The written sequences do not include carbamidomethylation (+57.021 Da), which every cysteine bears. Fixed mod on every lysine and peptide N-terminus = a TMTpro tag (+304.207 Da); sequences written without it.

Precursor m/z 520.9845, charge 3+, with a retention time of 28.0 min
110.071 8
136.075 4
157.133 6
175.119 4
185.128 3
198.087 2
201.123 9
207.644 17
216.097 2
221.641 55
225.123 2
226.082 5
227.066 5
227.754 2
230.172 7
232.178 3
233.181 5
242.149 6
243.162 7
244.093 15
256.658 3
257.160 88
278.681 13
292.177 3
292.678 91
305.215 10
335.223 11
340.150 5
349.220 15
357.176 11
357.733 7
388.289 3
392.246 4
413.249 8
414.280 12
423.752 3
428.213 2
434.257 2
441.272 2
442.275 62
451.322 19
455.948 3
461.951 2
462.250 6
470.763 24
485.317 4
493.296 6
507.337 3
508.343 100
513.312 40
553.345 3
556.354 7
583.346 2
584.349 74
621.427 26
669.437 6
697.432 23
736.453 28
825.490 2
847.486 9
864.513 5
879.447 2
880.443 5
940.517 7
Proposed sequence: HAALQDIGK
Reliability: almost certain
PTMs: only the fixed ones; Molecular formula: C57[13C]14H119N15[15N]4O19; Calculated mass: 1559.9281 Da; Matched intensity: 84%; Bond coverage: 8 of 8; From protein: RNA-binding protein NOB1 (NOB1, Q9ULX3); Measured neutral mass: 1559.932 Da
Peaks accounted for: 451.322 -> y1+, 508.343 -> y2+, 621.427 -> y3+, 736.453 -> y4+, 864.513 -> y5+, 442.275 -> b1+, 221.641 -> b1++, 513.312 -> b2+, 257.160 -> b2++, 584.349 -> b3+, 292.678 -> b3++, 697.432 -> b4+, 349.220 -> b4++, 825.490 -> b5+, 413.249 -> b5++, 940.517 -> b6+, 470.763 -> b6++, 847.486 -> y5-NH3+, 423.752 -> y5-H2O++, 462.250 -> b6-NH3++, 414.280 -> a1+, 485.317 -> a2+, 556.354 -> a3+, 669.437 -> a4+, 157.133 -> int. AL-CO, 185.128 -> int. AL, 216.097 -> int. QD-CO, 242.149 -> int. LQ, 244.093 -> int. QD, 357.176 -> int. LQD, 428.213 -> int. ALQD, 110.071 -> imm H, 305.215 -> whole tag

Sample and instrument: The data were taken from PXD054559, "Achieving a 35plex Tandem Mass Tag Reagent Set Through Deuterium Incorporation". organism=Homo sapiens. The study extends TMTpro isobaric tagging to a 35-plex set by adding deuterium-containing reporter variants, normalising non-deuterated and deuterated channels as separate sub-plexes joined by a bridge channel. The approach was applied to compare protein expression between human cell lines and to a cysteine chemoproteomics experiment for compounds binding Pin1 cysteine-113. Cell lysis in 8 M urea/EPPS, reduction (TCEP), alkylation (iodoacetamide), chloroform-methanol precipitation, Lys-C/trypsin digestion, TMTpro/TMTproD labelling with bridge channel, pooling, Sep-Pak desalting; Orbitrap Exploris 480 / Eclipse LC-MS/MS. Proteins were subjected to digestion with trypsin. MS2 fragmentation method: HCD.